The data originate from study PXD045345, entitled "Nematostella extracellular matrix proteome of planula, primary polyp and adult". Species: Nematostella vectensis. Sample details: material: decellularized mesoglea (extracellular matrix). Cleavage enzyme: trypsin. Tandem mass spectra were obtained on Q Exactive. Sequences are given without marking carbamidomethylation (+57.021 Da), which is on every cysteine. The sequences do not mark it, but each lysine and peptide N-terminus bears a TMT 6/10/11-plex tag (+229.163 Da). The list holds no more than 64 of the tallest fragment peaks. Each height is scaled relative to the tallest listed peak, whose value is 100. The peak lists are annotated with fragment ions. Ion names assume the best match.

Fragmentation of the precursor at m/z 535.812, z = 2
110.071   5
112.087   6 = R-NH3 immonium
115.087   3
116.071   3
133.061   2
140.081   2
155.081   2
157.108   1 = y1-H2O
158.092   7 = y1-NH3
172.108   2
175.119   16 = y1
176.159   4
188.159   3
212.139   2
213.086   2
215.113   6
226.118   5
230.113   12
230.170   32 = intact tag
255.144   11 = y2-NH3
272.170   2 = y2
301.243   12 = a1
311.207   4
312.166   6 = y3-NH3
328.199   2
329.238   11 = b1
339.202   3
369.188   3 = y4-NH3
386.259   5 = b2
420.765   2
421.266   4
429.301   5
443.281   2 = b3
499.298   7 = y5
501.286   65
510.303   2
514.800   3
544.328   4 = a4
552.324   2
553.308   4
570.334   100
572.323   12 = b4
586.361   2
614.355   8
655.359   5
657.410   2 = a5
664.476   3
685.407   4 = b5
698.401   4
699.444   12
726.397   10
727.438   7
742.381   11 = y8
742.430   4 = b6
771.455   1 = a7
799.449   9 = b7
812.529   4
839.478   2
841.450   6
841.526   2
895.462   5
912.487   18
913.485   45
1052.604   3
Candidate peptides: {"VGGELGGPR": 0.99}
Modifications: only the fixed ones
Explained intensity: 30%
Backbone bonds with an ion: 8 of 8
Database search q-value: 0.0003
From protein: Calx-beta domain-containing protein (NEMVEDRAFT_v1g239709, A7RP49)
Organism: Nematostella vectensis
Precursor neutral mass: 1069.609 Da
Order taken from the database: none